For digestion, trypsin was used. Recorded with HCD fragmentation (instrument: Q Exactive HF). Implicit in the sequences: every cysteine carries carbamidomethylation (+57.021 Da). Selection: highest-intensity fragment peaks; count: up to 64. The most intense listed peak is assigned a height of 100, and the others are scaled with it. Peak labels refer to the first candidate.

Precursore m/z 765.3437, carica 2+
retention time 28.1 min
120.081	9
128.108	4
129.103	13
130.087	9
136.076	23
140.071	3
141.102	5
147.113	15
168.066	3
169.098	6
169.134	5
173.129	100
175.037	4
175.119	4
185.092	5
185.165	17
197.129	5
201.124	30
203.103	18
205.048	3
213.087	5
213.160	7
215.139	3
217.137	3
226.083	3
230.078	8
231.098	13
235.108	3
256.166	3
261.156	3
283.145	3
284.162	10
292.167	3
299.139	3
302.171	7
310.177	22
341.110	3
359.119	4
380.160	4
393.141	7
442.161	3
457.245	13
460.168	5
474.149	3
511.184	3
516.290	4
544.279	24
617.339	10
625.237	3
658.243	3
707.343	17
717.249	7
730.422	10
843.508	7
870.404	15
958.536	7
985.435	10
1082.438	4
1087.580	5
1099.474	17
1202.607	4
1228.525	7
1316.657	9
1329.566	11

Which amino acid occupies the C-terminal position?
Lysine, symbol K.

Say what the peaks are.
147.113 y1 | 310.177 y2 | 457.245 y3 | 544.279 y4 | 707.343 y5 | 870.404 y6 | 985.435 y7 | 1099.474 y8 | 1228.525 y9 | 1329.566 y10 | 201.124 b2 | 302.171 b3 | 129.103 y1-H2O | 130.087 y1-NH3 | 292.167 y2-H2O | 284.162 b3-H2O | 173.129 a2 | 197.129 int. LT-H2O | 203.103 int. TE-CO | 213.087 int. TE-H2O | 215.139 int. LT | 230.078 int. ND | 231.098 int. TE | 235.108 int. SF | 341.110 int. END-H2O | 359.119 int. END | 393.141 int. NDY | 442.161 int. DYY | 460.168 int. TEND | 120.081 Imm-F | 136.076 Imm-Y

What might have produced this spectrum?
{"SLTENDYYSFYK": 0.99}

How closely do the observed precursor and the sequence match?
Computed m/z 765.3434, giving +0.4 ppm error.